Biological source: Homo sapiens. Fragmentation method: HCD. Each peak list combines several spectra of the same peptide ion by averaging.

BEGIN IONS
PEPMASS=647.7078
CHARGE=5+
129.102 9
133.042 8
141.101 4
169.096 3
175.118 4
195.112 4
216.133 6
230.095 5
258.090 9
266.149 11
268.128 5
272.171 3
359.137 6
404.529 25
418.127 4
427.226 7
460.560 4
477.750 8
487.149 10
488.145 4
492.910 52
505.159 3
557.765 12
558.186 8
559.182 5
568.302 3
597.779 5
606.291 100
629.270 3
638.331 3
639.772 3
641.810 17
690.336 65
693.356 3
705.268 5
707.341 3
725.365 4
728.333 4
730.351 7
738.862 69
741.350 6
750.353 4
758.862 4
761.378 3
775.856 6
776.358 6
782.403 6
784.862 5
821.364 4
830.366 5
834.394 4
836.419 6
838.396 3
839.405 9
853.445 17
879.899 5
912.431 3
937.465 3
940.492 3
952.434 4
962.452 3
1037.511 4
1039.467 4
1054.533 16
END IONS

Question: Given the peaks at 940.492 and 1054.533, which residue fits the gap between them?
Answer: The separation is 114.041, consistent with asparagine (N) at residue mass 114.043.

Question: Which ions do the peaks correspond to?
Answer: 606.29 (y10++), 738.86 (y13++), 690.34 (y12++), 492.91 (y13+++), 404.53 (y10+++), 641.81 (y11++), 1054.53 (b10), 557.77 (y9++), 266.15 (int. PPA), 258.09 (int. PC(cam)), 133.04 (imm(C(cam))), 477.75 (y8++), 730.35 (y13-NH3++), 216.13 (b2), 359.14 (int. PC(cam)T), 741.35 (b14-H2O++), 705.27 (int. PC(cam)TSC(cam)V), 830.37 (b15++), 597.78 (y10-NH3++), 230.10 (int. PC(cam)-CO), 879.90 (b16++), 1037.51 (b10-NH3), 195.11 (int. PP), 460.56 (y12+++), 750.35 (b14++), 821.36 (b15-H2O++), 175.12 (y1), 141.10 (int. PA-CO), 169.10 (int. PA), 272.17 (y2), 962.45 (y17++), 638.33 (int. PIGPC(cam)L), 940.49 (b9), 937.47 (y8-NH3)

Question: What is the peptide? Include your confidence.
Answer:
1) SKPIGPC(cam)LSNPC(cam)TSC(cam)VPPAPC(cam)TPC(cam)APRPR | 99%

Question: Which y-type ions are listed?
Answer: y1, y2, y8, y9, y10, y11, y12, y13 and y17.

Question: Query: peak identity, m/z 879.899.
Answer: The peak at m/z 879.899 comes from b16++, that is, the first 16 residues (SKPIGPCLSNPCTSCV), charge 2+.

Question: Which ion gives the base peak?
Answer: m/z 606.291 is labelled y10++, which refers to the last 10 residues (PCTPCAPRPR), charge 2+.

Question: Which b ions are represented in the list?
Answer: b2, b9, b10, b14, b15 and b16.